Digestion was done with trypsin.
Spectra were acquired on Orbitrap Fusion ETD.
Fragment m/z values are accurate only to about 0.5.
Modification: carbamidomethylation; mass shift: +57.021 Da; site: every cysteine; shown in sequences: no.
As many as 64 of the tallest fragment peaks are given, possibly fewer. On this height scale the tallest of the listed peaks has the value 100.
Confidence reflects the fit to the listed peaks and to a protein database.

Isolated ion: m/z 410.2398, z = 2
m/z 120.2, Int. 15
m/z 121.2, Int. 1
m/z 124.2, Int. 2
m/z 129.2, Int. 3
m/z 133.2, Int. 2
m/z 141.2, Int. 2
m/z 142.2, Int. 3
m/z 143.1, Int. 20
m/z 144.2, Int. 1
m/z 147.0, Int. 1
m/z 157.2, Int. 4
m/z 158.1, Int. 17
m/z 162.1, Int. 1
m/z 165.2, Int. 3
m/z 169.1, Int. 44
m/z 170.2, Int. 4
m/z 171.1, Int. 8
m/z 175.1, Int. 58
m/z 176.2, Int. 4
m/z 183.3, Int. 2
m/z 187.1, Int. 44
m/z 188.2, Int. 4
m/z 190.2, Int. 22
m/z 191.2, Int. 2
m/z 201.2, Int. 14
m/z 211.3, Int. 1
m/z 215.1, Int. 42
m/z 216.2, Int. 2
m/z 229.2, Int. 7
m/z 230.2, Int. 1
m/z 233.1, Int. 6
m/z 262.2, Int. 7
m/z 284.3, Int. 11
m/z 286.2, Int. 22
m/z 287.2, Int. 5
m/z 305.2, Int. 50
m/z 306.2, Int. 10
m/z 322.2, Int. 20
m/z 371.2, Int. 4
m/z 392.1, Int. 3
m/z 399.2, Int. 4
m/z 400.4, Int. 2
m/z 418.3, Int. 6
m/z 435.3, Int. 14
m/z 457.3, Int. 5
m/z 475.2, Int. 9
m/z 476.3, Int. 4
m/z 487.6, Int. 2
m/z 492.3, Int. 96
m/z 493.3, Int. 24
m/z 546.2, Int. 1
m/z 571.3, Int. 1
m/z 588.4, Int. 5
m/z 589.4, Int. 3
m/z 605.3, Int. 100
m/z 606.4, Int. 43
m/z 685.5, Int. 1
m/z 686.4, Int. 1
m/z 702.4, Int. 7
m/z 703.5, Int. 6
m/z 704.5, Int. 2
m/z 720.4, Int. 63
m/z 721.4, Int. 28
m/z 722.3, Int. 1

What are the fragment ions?
175.1 → y1
322.2 → y2
435.3 → y3
492.3 → y4
605.3 → y5
720.4 → y6
215.1 → b2
157.2 → y1-H2O
158.1 → y1-NH3
305.2 → y2-NH3
418.3 → y3-NH3
475.2 → y4-NH3
588.4 → y5-NH3
702.4 → y6-H2O
187.1 → a2
120.2 → imm. F
476.3 → y4-NH3 isotope
493.3 → y4 isotope
606.4 → y5 isotope
721.4 → y6 isotope

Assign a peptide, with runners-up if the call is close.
{"VDLGIFR": 0.99}

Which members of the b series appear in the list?
b2.